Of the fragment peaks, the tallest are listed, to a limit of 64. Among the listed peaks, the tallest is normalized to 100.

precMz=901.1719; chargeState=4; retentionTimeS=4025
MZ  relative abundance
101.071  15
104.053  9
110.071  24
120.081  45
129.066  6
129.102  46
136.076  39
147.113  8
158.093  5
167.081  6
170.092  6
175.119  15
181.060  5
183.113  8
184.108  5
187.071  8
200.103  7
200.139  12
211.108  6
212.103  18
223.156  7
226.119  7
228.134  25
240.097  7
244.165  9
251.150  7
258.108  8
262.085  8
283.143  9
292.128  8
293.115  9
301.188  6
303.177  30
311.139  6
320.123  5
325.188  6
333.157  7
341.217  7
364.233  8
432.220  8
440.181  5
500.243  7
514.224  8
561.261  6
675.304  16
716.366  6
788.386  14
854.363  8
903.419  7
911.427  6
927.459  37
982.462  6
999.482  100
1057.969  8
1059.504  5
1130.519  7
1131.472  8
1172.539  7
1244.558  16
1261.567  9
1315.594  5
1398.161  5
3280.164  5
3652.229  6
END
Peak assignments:
m/z 175.119: y1 +R
m/z 303.177: y2 +Q
m/z 432.220: y3 +E
m/z 561.261: y4 +E
m/z 675.304: y5 +N
m/z 788.386: y6 +L
m/z 999.482: y8 +PN
m/z 500.243: y8²⁺
m/z 187.071: b2 +AD
m/z 258.108: b3 +A
m/z 514.224: b5 +QQ
m/z 903.419: b8 +NKF
m/z 1261.567: b11 +N[Deamidated]KD
m/z 1057.969: b18²⁺
m/z 158.093: y1-NH3
m/z 982.462: y8-NH3
m/z 240.097: b3-H2O
m/z 1244.558: b11-NH3
m/z 184.108: int PN-CO
m/z 200.103: int AQ
m/z 200.139: int LN-CO
m/z 212.103: int PN
m/z 228.134: int LN
m/z 262.085: int NM[Oxidation]
m/z 283.143: int FY-CO
m/z 293.115: int YE
m/z 311.139: int FY
m/z 325.188: int PNL
m/z 341.217: int ILN
m/z 440.181: int FYE
m/z 101.071: imm(Q)
m/z 104.053: imm(M)
m/z 120.081: imm(F)
m/z 136.076: imm(Y)
Candidates, best first:
1. ADAQQNKFN[Deamidated]KDQQSAFYEILNM[Oxidation]PNLNEEQR via the M+1 peak [0.65]
2. ADAQQNKFNKDQQSAFYEILN[Deamidated]M[Oxidation]PNLNEEQR via the M+1 peak [0.10]
3. ADAQQNKFN[Deamidated]KDQQSAFYEILN[Deamidated]M[Oxidation]PNLNEEQR [0.05]
The 1 Da shift has two readings: isotope or deamidation.
Taxon: Staphylococcus aureus; Precursor neutral mass: 3600.658 Da (M+1 peak)

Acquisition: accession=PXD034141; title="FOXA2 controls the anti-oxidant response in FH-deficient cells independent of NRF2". The specimen is from Mus musculus. Conditions of this sample: strain: Fh1fl/fl cell line; material: cells; genotype: wild type (Fh1 floxed); time: 48 hours culture; extract: RIME immunoprecipitation, on-bead tryptic digest. The sample was digested using trypsin. Spectra were acquired by HCD fragmentation; the instrument was Q Exactive HF.